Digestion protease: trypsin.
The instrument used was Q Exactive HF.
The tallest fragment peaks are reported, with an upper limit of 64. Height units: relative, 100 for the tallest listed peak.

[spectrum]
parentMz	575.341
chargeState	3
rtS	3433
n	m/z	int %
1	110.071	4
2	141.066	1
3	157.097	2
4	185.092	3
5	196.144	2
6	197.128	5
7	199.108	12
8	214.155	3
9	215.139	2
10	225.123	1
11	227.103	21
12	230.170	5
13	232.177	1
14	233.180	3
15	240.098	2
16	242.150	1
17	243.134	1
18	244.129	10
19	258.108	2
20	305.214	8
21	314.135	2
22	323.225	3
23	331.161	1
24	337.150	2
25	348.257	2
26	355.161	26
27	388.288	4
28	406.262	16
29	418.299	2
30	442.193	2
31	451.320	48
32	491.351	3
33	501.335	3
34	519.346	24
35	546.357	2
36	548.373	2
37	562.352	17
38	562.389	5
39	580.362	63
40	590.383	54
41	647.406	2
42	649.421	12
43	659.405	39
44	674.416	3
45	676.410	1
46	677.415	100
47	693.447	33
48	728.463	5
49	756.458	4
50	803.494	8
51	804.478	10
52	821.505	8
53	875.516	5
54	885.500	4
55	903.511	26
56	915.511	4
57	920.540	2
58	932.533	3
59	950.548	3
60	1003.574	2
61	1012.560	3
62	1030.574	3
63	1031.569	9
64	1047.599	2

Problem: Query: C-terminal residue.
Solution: That is lysine (K).

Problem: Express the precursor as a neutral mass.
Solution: That works out to 1723.001 Da: (m/z − 1.00728) × 3.

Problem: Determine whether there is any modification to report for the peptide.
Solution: The answer is yes: a TMTpro tag on the N-terminus and a TMTpro tag on K10.

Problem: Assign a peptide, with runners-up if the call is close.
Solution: (+304.21)-TLASPEQLEK(+304.21) (99%)

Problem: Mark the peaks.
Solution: y1 = 451.320; y2 = 580.362; y3 = 693.447; y4 = 821.505; y5 = 950.548; y6 = 1047.599; b1 = 406.262; b2 = 519.346; b3 = 590.383; b4 = 677.415; b6 = 903.511; b7 = 1031.569; y2-H2O = 562.352; y4-H2O = 803.494; y4-NH3 = 804.478; y5-H2O = 932.533; y6-NH3 = 1030.574; b2-H2O = 501.335; b4-H2O = 659.405; b5-H2O = 756.458; b6-H2O = 885.500; a2 = 491.351; a3 = 562.389; a4 = 649.421; a6 = 875.516; a7 = 1003.574; internal SP-CO = 157.097; internal SP = 185.092; internal PE-CO = 199.108; internal QL-CO = 214.155; internal LE-CO = 215.139; internal LE-H2O = 225.123; internal PE = 227.103; internal EQ-H2O = 240.098; internal QL = 242.150; internal LE = 243.134; internal EQ = 258.108; internal SPE = 314.135; internal PEQ-H2O = 337.150; internal PEQ = 355.161; internal SPEQ = 442.193; intact tag = 305.214

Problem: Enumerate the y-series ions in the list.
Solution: y1, y2, y3, y4, y5 and y6.

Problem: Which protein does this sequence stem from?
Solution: TSC22 domain family protein 3 (Tsc22d3, Q9EQZ1), residues 99 to 108.

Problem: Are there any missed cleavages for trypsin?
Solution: Count: 0.

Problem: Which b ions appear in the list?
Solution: b1, b2, b3, b4, b6 and b7.